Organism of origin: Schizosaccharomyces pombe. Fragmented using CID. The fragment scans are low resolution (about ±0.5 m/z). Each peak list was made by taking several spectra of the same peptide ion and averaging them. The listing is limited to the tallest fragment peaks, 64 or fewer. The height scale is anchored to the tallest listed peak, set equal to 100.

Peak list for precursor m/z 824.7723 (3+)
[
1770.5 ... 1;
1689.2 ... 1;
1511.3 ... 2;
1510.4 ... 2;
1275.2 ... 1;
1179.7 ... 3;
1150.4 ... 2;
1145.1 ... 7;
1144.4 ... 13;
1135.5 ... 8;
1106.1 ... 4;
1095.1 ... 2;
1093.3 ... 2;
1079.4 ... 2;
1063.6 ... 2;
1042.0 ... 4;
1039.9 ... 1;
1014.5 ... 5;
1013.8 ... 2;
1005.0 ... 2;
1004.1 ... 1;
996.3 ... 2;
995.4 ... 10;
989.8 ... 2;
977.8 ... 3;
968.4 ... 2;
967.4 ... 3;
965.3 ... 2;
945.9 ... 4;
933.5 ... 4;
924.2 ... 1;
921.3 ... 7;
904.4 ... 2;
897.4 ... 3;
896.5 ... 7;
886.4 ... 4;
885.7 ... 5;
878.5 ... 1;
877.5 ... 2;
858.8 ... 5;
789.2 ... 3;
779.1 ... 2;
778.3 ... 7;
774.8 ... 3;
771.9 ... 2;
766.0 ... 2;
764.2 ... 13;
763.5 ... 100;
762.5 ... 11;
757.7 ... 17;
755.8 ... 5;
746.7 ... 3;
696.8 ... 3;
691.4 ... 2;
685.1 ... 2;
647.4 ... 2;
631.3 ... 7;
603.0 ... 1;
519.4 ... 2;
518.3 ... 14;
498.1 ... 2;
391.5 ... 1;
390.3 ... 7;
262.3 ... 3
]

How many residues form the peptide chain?
23 amino acid residues.

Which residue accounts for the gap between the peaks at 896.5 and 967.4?
Peak-to-peak difference 70.9; matches alanine (A), residue mass 71.0.

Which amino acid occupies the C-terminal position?
Arginine, R.

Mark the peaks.
262.3 [y2 +SR] | 390.3 [y3 +Q] | 518.3 [y4 +Q] | 631.3 [y5 +I] | 778.3 [y6 +M(ox)] | 877.5 [y7 +V] | 789.2 [y14²⁺] | 1144.4 [y21²⁺] | 896.5 [b9] | 967.4 [b10 +A] | 1179.7 [b12 +LV] | 762.5 [b15²⁺ +VMD] | 1042.0 [b20²⁺] | 1106.1 [b21²⁺ +Q] | 519.4 [y4 iso1] | 897.4 [b9 iso1] | 968.4 [b10 iso1]

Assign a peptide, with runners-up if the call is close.
AIPIVEAMAALVVMDAVM(ox)IQQSR
ID confidence: probable, 85%
Competing matches: AIPIVEAMAALVVM(ox)DAVMIQQSR [unlikely, 10%]
Localization is not certain.

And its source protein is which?
Chorismate synthase (SPCC1223.14, O74413), residues 362 to 384.

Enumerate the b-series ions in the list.
b9, b10, b12, b15, b20 and b21.